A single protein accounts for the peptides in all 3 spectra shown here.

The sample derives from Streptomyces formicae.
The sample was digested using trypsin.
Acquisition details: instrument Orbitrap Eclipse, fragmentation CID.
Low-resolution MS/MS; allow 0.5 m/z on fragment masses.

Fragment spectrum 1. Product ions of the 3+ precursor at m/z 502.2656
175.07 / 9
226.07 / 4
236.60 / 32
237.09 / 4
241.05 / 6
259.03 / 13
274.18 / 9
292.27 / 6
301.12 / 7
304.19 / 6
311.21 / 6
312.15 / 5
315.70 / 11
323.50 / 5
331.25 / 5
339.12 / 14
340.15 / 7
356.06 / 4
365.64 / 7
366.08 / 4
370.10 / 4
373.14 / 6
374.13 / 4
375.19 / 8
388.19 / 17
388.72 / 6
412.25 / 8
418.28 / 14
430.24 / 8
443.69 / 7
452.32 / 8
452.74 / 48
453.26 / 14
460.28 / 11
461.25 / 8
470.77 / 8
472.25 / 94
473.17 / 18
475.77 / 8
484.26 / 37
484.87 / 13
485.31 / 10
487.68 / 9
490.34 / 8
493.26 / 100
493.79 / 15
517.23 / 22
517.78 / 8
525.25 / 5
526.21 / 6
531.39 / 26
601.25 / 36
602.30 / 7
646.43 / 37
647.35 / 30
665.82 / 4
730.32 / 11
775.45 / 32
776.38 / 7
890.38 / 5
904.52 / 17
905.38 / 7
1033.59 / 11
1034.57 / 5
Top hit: [TMTpro]-LLDEEEPAER (prob. 0.99)
Fragment annotation:
472.25,y4+
452.74,b5++
646.43,b3+
601.25,y5+ or b8++
236.60,y4++
775.45,b4+
531.39,b2+
517.23,b6++
473.17,y4+ isotope
388.19,b4++
904.52,b5+
418.28,b1+
1033.59,b6+
730.32,y6+
487.68,y8++
175.07,y1+
375.19,y3+
430.24,y7++
301.12,y5++
365.64,y6++
905.38,b5+ isotope
776.38,b4+ isotope
304.19,y2+
1034.57,b6+ isotope
665.82,b9++

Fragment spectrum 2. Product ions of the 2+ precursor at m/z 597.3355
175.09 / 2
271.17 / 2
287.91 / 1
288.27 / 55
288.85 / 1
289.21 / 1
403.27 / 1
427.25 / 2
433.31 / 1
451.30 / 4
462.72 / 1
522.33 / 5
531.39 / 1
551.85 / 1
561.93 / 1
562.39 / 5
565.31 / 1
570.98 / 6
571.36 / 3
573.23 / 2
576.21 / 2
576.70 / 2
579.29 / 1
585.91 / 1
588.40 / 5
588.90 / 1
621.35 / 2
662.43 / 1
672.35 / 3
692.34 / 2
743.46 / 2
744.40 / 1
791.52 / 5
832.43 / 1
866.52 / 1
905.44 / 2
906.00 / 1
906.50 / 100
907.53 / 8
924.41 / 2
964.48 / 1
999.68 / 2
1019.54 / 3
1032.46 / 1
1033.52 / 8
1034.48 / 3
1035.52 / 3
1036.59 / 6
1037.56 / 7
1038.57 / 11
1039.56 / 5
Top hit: [TMTpro]-GAC[Carbamidomethyl]VVDLR (prob. 0.99)
Fragment annotation:
906.50,b6+
288.27,y2+
907.53,b6+ isotope
588.40,precursor-H2O++
791.52,b5+
1019.54,b7+
692.34,b4+
271.17,y2-NH3+
403.27,y3+

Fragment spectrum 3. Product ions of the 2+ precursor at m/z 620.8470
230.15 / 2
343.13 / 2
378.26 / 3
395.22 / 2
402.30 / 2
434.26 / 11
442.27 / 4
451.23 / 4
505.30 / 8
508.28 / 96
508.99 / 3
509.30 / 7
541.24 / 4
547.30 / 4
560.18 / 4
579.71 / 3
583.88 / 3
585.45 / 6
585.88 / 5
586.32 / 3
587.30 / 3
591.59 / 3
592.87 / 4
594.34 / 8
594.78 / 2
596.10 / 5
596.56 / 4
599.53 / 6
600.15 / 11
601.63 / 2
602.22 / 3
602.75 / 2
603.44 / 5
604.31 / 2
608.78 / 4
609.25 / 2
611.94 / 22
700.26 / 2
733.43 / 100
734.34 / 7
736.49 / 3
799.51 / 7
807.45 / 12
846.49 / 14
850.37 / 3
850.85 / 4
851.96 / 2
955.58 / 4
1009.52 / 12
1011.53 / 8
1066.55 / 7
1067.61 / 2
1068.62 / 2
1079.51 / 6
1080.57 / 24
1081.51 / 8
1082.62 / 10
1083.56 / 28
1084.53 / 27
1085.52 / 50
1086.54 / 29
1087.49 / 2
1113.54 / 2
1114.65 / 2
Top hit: [TMTpro]-EALDLYGR (prob. 0.99)
Fragment annotation:
733.43,b4+
508.28,y4+
611.94,precursor-H2O++
846.49,b5+
807.45,y7+
1009.52,b6+
434.26,b1+
505.30,b2+
1066.55,b7+
734.34,b4+ isotope
736.49,y6+
378.26,y3-NH3+
1067.61,b7+ isotope
395.22,y3+

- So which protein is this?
  AAA+ ATPase domain-containing protein (KY5_5107c, A0A291QFB1).

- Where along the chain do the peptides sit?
  GACVVDLR (303-310), LLDEEEPAER (566-575), EALDLYGR (827-834).

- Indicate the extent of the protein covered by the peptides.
  Sequence coverage is 2% (26 of 1100 residues).